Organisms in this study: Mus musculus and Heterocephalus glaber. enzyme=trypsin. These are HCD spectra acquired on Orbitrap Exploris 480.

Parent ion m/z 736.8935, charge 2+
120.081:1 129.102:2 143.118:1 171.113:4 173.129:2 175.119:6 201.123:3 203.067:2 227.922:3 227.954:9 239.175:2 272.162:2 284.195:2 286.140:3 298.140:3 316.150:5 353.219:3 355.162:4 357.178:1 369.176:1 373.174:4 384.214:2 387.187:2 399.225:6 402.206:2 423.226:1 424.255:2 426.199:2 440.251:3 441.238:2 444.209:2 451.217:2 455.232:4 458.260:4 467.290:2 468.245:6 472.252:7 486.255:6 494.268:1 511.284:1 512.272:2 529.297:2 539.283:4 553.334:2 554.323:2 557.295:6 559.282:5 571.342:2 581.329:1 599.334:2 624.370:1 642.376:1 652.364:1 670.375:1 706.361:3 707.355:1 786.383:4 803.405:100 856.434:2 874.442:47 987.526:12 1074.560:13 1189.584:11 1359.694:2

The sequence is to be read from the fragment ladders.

Precursor m/z = 736.8935, charge = 2+, neutral mass = 1471.772 Da.

Start at 19.018 (water plus a proton) and follow the y series from the C-terminus:
y1 175.119: +156.101 = R
y ion 472.252: +297.133 = residues left unassigned
y ion 559.282: +87.030 = S
y ion 803.405: +244.123 = a gap consistent with F + P, or L/I + M
y ion 874.442: +71.037 = A
y ion 987.526: +113.084 = L/I
y ion 1074.560: +87.034 = S
y ion 1189.584: +115.024 = D
y ion 1359.694: +170.110 = a gap consistent with A + V, or G + L/I
What remains between the final y ion and the whole peptide (MH+)? 113.09 = L/I

b ions in order from the N-terminus, measured from a proton (1.007):
b2 171.113: +170.106 = a gap consistent with A + V, or G + L/I
b3 284.195: +113.082 = L/I
b4 399.225: +115.030 = D
b5 486.255: +87.030 = S
b7 670.375: +184.120 = a gap consistent with A + L/I

The complement of y 1359.694 lies 57.02 from b 171.113: G

What the steps support is LGLDSLA<244.123>S<297.133>R; they leave the rest open. Read L as L or I.

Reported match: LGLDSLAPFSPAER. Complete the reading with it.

244.123 Da is PF, whose residues add up to 244.121.
297.133 Da is PAE, whose residues add up to 297.132.
Whole peptide: calculated 1471.767 Da, measured 1471.772.

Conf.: 99%
Fragment annotation: 120.08 (imm(F)); 143.12 (a2); 171.11 (b2); 173.13 (int. SL-CO); 175.12 (y1); 201.12 (int. SL); 203.07 (int. DS); 272.16 (int. SLA); 284.20 (b3); 286.14 (int. GLD); 298.14 (int. PAE); 316.15 (int. LDS); 373.17 (int. GLDS); 387.19 (int. DSLA); 399.23 (b4); 402.21 (y7(2+)); 458.26 (a5); 468.25 (b5-H2O); 472.25 (y4); 486.26 (b5); 494.27 (y9(2+)); 559.28 (y5); 581.33 (b6-H2O); 652.36 (b7-H2O); 670.38 (b7); 786.38 (y7-NH3); 803.41 (y7); 856.43 (y8-H2O); 874.44 (y8); 987.53 (y9); 1074.56 (y10); 1189.58 (y11); 1359.69 (y13)